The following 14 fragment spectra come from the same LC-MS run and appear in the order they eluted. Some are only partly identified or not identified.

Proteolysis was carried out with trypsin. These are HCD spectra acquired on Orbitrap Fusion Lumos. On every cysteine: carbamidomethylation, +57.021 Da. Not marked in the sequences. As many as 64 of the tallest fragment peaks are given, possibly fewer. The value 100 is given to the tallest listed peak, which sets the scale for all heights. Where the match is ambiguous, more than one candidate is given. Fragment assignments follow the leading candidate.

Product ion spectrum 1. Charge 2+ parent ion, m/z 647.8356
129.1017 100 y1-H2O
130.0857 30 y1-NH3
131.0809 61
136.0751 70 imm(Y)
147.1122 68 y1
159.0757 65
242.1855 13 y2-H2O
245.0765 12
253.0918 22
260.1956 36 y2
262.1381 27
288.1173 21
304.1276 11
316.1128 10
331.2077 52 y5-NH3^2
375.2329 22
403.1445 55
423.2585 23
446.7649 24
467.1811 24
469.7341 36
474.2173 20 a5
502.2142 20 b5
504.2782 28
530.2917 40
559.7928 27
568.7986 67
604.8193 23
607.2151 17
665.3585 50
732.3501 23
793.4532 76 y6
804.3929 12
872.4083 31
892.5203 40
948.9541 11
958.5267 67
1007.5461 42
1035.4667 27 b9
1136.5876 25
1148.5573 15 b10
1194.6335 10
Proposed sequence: GDLSEDVYRIK (confidence 50%)
Precursor neutral mass: 1293.657 Da

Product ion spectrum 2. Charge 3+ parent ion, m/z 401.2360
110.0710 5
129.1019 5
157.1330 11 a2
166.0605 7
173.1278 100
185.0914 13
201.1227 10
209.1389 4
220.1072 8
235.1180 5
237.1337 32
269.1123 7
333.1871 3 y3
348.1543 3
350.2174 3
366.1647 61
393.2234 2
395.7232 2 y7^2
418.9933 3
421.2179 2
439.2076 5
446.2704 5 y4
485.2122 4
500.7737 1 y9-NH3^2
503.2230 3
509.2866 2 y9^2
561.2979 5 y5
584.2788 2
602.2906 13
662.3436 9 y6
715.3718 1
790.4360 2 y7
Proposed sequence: ALLNKTDLSAR (confidence 90%)
PTMs: none
Chemical formula: C51H92N16O17
Precursor error: +2.9 ppm
Backbone bonds with an ion: 6 of 10
Precursor neutral mass: 1200.686 Da
Residues whose order the peaks leave open: A1-L2, L3-N4, S9-R11

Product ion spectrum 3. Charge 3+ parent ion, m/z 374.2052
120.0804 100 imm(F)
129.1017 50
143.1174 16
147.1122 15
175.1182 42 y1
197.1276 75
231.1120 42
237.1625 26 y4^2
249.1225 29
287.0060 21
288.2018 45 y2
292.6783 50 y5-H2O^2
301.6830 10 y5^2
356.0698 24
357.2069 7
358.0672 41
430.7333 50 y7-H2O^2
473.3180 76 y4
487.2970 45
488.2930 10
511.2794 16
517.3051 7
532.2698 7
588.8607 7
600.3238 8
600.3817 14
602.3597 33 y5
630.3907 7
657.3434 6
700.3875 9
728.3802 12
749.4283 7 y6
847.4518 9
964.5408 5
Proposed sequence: ELEFEGKLR (confidence 99%)
PTMs: none
Chemical formula: C50H81N13O16
Precursor error: +1.2 ppm
Backbone bonds with an ion: 5 of 8
Precursor neutral mass: 1119.594 Da
Residues whose order the peaks leave open: E1-E3, G6-K7

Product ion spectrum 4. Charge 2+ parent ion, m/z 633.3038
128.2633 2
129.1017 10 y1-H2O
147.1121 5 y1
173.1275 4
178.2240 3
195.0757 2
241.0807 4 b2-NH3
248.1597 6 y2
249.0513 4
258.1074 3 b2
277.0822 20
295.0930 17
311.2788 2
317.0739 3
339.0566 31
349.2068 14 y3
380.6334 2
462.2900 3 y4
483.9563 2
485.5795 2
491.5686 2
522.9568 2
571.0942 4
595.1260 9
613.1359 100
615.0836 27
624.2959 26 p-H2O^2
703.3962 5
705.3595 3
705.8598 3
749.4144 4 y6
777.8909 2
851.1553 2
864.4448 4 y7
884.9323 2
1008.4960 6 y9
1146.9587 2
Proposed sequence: QEGSDTWITTK (confidence 99%)
PTMs: none
Chemical formula: C54H84N14O21
Precursor error: -0.4 ppm
Backbone bonds with an ion: 7 of 10
Precursor neutral mass: 1264.593 Da
Residues whose order the peaks leave open: Q1-E2, G3-S4, T6-W7

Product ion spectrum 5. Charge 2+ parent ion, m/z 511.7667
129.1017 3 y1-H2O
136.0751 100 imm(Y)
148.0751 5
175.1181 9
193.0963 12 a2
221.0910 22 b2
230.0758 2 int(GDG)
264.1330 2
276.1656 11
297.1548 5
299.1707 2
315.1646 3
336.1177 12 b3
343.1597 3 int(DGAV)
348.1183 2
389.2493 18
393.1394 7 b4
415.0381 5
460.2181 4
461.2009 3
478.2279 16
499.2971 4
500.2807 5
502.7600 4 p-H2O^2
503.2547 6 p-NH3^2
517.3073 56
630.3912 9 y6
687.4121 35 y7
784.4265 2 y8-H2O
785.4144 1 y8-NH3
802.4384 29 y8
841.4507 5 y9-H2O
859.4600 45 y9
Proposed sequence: YGDGAVNAKK (confidence 90%)
PTMs: none
Chemical formula: C44H71N13O15
Precursor error: -0.4 ppm
Backbone bonds with an ion: 4 of 9
Precursor neutral mass: 1021.519 Da
Residues whose order the peaks leave open: A5-K10

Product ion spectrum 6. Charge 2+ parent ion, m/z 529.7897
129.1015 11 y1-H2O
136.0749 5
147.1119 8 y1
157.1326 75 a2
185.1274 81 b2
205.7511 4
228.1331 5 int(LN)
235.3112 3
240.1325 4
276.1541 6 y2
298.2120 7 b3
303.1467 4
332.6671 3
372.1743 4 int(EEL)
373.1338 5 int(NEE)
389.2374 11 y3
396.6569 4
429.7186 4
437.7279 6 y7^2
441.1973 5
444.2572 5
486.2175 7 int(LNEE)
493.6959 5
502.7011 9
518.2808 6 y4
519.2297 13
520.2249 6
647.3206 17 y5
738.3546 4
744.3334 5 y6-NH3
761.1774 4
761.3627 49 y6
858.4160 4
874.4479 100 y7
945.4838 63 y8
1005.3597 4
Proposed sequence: IALNEELEK (confidence 99%)
PTMs: none
Chemical formula: C46H79N11O17
Precursor error: -0.7 ppm
Backbone bonds with an ion: 8 of 8
Precursor neutral mass: 1057.565 Da
Residues whose order the peaks leave open: none

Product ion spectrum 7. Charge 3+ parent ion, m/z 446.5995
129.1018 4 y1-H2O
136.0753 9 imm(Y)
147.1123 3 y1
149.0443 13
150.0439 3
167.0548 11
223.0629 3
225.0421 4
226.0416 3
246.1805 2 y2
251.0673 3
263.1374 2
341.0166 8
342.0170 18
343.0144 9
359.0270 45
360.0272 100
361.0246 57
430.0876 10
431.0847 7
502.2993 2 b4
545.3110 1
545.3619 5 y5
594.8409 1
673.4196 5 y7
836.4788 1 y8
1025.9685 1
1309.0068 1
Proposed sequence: YKLPYGAVISVK (confidence 90%)
PTMs: none
Chemical formula: C65H104N14O16
Precursor error: +0.9 ppm
Backbone bonds with an ion: 5 of 11
Precursor neutral mass: 1336.777 Da
Residues whose order the peaks leave open: Y1-P4, G6-A7, V8-S10

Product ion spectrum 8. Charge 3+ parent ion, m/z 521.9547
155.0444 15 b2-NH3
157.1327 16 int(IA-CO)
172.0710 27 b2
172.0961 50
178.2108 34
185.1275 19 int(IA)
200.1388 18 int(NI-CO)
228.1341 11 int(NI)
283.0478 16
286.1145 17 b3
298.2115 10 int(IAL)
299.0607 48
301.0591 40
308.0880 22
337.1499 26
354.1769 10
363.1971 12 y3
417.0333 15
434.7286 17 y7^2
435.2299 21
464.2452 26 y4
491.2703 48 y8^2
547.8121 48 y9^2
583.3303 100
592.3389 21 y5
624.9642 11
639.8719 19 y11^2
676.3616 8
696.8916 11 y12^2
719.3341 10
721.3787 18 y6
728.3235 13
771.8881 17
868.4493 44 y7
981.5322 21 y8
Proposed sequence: GNNIALIFEKTSTR (confidence 99%)
PTMs: none
Chemical formula: C68H114N20O22
Precursor error: +0.4 ppm
Backbone bonds with an ion: 9 of 13
Precursor neutral mass: 1562.842 Da
Residues whose order the peaks leave open: G1-N2, I4-A5, S12-R14

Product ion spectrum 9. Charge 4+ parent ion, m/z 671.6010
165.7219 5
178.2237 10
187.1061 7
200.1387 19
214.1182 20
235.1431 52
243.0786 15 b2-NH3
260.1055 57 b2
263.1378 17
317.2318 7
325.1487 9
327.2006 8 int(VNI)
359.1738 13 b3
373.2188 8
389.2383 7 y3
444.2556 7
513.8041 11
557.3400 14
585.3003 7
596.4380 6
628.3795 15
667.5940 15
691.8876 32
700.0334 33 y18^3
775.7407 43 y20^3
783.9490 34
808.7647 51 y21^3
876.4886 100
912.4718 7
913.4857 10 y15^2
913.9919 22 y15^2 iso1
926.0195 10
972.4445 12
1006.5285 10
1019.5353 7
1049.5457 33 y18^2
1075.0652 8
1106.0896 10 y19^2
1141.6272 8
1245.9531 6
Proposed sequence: MQVNISGQHVEVTQPLRDYVLEK (confidence 90%)
PTMs: none
Chemical formula: C117H191N33O37S
Precursor error: -1.9 ppm
Backbone bonds with an ion: 6 of 22
Precursor neutral mass: 2682.375 Da
Residues whose order the peaks leave open: M1-Q2, S6-Q8, H9-V20, L21-K23
Further peaks fit a co-eluting peptide: YVGQAIAAVDKAGAAALAPTR (3+), giving b2 263.1378, y3 373.2188, y4 444.2556, y5 557.3400, y6 628.3795, y12 1141.6272

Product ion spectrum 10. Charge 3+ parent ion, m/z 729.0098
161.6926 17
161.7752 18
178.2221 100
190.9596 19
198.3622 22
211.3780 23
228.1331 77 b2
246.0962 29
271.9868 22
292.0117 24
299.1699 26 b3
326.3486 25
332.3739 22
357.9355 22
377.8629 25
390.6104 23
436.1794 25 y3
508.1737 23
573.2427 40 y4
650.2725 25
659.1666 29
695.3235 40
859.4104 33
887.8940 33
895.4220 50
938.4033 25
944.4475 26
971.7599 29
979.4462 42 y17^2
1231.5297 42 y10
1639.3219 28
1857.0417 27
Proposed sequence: VQALQEDVAGACAWIHECK (confidence 90%)
PTMs: only the fixed ones
Chemical formula: C93H145N27O30S2
Precursor error: -0.7 ppm
Backbone bonds with an ion: 5 of 18
Precursor neutral mass: 2184.008 Da
Residues whose order the peaks leave open: V1-Q2, L4-A9, G10-I15, E17-K19

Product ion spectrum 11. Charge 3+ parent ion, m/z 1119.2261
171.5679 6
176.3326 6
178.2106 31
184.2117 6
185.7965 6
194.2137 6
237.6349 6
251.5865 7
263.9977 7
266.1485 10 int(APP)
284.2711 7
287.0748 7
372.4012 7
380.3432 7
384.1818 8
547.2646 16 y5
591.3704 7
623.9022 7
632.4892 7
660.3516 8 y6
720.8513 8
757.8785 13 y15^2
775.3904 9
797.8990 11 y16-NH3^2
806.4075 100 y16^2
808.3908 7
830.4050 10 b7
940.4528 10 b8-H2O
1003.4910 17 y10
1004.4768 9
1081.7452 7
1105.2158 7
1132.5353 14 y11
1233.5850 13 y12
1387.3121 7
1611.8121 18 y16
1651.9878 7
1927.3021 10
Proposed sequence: EYPNVNIQIQAAGSSTAPPALTEGTANLGPMSR (confidence 90%)
PTMs: none
Chemical formula: C143H231N41O50S
Precursor error: +1.5 ppm
Backbone bonds with an ion: 8 of 32
Precursor neutral mass: 3354.656 Da
Residues whose order the peaks leave open: E1-I7, Q8-A17, P19-L21, G24-N27, G29-R33

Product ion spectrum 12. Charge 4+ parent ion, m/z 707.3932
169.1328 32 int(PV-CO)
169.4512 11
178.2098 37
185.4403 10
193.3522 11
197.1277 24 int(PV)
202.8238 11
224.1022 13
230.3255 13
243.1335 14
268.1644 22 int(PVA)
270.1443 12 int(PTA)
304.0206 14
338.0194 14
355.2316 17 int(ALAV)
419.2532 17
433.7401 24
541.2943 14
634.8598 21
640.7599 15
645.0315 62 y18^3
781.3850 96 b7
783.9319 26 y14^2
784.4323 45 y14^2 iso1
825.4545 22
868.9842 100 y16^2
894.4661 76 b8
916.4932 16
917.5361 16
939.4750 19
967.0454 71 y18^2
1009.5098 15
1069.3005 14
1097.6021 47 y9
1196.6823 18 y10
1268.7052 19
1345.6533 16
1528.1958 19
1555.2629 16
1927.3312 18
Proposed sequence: YGYKPTAIPVAVDALAVFVHKDNPIK (confidence 60%)
Precursor neutral mass: 2825.544 Da

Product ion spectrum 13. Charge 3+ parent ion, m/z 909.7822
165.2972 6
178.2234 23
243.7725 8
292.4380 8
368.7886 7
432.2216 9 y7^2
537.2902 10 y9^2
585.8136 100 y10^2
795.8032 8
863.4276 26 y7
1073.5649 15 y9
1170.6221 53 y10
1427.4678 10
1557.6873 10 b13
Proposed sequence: M(+15.99)YNDYLGHSSFILPPLPNTQFTR (confidence 60%)
Precursor neutral mass: 2726.325 Da

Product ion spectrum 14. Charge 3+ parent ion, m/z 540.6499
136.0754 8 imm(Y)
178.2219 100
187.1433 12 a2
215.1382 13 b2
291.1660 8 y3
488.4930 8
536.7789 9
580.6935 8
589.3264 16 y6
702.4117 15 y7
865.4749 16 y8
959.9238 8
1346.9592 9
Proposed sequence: TLVGTLAVYLNALSGK (confidence 90%)
PTMs: none
Chemical formula: C74H126N18O22
Precursor error: -0.9 ppm
Backbone bonds with an ion: 5 of 15
Precursor neutral mass: 1618.928 Da
Residues whose order the peaks leave open: T1-L2, V3-V8, N11-L13, S14-K16